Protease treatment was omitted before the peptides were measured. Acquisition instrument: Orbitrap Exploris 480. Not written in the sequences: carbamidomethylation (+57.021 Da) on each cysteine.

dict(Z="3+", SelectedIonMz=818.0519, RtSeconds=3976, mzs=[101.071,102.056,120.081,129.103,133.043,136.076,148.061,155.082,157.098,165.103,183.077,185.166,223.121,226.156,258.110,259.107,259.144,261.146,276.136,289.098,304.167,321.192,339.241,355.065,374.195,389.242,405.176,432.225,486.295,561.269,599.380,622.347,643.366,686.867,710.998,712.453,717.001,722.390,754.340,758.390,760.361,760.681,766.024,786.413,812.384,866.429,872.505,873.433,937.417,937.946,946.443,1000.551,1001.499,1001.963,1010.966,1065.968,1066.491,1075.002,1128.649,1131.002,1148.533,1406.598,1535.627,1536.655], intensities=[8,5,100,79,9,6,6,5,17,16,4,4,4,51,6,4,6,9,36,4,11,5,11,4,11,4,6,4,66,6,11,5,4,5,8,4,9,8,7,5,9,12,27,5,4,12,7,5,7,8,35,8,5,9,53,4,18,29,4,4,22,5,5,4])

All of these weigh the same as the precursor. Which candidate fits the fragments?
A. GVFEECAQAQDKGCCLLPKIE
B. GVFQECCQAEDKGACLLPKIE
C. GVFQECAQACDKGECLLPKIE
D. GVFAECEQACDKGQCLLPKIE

Best fit: B

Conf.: very strong, 99%
Labelled peaks:
* 101.07 = immonium Q
* 102.06 = immonium E
* 120.08 = immonium F
* 129.10 = a2
* 133.04 = immonium C(cam)
* 148.06 = y1
* 157.10 = b2
* 226.16 = int. PK
* 258.11 = int. QE
* 261.15 = y2
* 276.14 = int. FQ
* 289.10 = int. CQ
* 304.17 = b3
* 339.24 = int. LPK
* 389.24 = y3
* 405.18 = int. FQE
* 432.23 = b4
* 486.30 = y4
* 561.27 = b5
* 599.38 = y5
* 622.35 = y11(2+)
* 686.87 = y12(2+)
* 717.00 = y18(3+)
* 722.39 = y13(2+)
* 766.02 = y19(3+)
* 786.41 = y14(2+)
* 812.38 = parent-17(3+)
* 866.43 = y15(2+)
* 872.51 = y7
* 946.44 = y16(2+)
* 1000.55 = y9
* 1001.96 = y17-18(2+)
* 1010.97 = y17(2+)
* 1066.49 = y18-17(2+)
* 1075.00 = y18(2+)
* 1128.65 = y10
* 1148.53 = y19(2+)